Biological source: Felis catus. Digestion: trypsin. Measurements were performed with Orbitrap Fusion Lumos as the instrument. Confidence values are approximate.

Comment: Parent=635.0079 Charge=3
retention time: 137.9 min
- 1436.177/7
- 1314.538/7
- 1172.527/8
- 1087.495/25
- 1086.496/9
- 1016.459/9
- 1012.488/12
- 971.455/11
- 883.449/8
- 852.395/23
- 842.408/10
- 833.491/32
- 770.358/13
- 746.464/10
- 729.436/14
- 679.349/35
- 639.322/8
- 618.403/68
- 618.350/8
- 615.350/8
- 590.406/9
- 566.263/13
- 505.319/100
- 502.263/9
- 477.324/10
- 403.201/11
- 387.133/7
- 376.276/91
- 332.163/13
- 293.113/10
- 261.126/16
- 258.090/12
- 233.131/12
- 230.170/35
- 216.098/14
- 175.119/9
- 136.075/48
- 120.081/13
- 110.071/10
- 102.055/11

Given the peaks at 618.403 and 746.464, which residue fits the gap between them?
Spacing 128.061 -> glutamine (Q), residue mass 128.059.

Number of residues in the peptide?
Its length is 14 residues.

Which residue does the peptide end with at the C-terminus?
Lysine, symbol K.

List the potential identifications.
M[Oxidation]LAAYLYEVSQLEK[TMT6plex]
Estimated confidence: confident, 99%

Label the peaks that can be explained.
imm. E 102.055
imm. Y 136.075
internal SQ 216.098
intact tag 230.170
a2 233.131
b2 261.126
internal YE 293.113
b3 332.163
y1 376.276
b4 403.201
b5-CH4SO 502.263
y2 505.319
b5 566.263
b6-CH4SO 615.350
y3 618.403
b6 679.349
y4-NH3 729.436
y4 746.464
y5 833.491
b7 842.408
b8 971.455

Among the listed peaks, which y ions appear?
y1, y2, y3, y4 and y5.

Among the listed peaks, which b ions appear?
b2, b3, b4, b5, b6, b7 and b8.

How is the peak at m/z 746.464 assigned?
That's y4 at m/z 746.464, in other words the last 4 residues (QLEK), charge 1+.

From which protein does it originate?
Cytosolic non-specific dipeptidase (CNDP2, A0ABI7X4T6), residues 462 to 475.